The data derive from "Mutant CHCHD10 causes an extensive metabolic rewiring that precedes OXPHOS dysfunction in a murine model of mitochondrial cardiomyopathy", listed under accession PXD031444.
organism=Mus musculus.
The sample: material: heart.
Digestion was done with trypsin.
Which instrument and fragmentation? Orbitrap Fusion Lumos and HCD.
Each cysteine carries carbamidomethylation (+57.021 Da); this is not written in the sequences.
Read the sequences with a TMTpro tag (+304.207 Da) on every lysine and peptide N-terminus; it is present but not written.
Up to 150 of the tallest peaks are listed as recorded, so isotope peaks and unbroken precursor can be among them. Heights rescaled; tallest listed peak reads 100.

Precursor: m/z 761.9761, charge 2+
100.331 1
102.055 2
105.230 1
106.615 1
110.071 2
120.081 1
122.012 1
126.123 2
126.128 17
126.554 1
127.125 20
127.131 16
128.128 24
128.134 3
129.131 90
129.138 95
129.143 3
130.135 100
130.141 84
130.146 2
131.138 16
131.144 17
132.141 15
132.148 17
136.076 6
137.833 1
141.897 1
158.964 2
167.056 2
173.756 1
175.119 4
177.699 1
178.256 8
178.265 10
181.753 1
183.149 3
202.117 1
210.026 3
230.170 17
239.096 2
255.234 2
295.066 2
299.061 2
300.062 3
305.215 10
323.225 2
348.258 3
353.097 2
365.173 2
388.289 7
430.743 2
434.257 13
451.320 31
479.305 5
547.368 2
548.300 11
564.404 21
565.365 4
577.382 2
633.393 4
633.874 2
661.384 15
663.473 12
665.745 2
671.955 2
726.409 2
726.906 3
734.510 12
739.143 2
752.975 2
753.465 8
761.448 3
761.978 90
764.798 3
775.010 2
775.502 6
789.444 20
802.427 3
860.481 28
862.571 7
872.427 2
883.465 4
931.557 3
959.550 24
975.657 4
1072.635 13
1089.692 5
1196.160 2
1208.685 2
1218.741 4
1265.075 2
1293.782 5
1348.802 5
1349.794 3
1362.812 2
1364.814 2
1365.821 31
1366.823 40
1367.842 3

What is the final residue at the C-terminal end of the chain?
The residue is lysine (K).

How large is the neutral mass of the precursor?
1521.938 Da, which is the difference m/z − 1.00728 multiplied by 2.

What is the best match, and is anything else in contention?
ENLQAVLK (prob. 0.99)

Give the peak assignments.
451.320: y1 +K
564.404: y2 +L
663.473: y3 +V
734.510: y4 +A
862.571: y5 +Q
975.657: y6 +L
1089.692: y7 +N
434.257: b1 +E
548.300: b2 +N
661.384: b3 +L
789.444: b4 +Q
860.481: b5 +A
959.550: b6 +V
1072.635: b7 +L
633.393: a3
761.448: a4
931.557: a6
752.975: parent-H2O++
753.465: parent-NH3++
761.978: parent++
102.055: E immonium
305.215: tag ion
126.123: reporter ion
126.128: reporter ion
127.125: reporter ion
127.131: reporter ion
128.128: reporter ion
128.134: reporter ion
129.131: reporter ion
129.138: reporter ion
129.143: reporter ion
130.135: reporter ion
130.141: reporter ion
130.146: reporter ion
131.138: reporter ion
131.144: reporter ion
132.141: reporter ion
132.148: reporter ion

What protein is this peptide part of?
Acylcarnitine hydrolase (Ces2c, Q91WG0), residues 368 to 375 (not unique: other genes encoding it, 2).

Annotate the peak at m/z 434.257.
The peak at m/z 434.257 is assigned to b1, which represents the first residue (E), charge 1+.

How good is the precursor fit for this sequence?
The theoretical m/z is 761.9761, which gives an error of 0.0 ppm.

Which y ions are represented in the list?
y1, y2, y3, y4, y5, y6 and y7.